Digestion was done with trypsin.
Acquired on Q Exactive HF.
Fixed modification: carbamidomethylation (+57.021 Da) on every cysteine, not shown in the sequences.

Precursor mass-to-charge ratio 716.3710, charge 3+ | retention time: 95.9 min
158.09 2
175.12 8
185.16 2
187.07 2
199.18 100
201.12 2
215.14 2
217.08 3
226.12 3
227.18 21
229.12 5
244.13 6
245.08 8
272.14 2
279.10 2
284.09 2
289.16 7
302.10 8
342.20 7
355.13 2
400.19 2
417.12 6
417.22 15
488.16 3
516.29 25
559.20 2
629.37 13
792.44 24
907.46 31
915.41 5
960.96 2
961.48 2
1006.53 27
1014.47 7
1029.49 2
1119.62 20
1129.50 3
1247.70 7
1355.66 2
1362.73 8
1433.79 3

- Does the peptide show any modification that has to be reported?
  No, none.

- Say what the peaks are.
  175.12 y1, 289.16 y2, 417.22 y3, 516.29 y4, 629.37 y5, 792.44 y6, 907.46 y7, 1006.53 y8, 1119.62 y9, 1362.73 y11, 1433.79 y12, 960.96 y17^2, 227.18 b2, 342.20 b3, 1355.66 b13, 158.09 y1-NH3, 272.14 y2-NH3, 400.19 y3-NH3, 199.18 a2, 187.07 EG internal, 201.12 ID-CO internal, 217.08 DE-CO internal, 229.12 ID internal, 244.13 DK internal, 245.08 DE internal, 279.10 DY internal, 284.09 DEG-H2O internal, 302.10 DEG internal, 417.12 DEGD internal

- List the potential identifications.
  IIDEGDAADKLVDYLVQNR (confidence 0.99)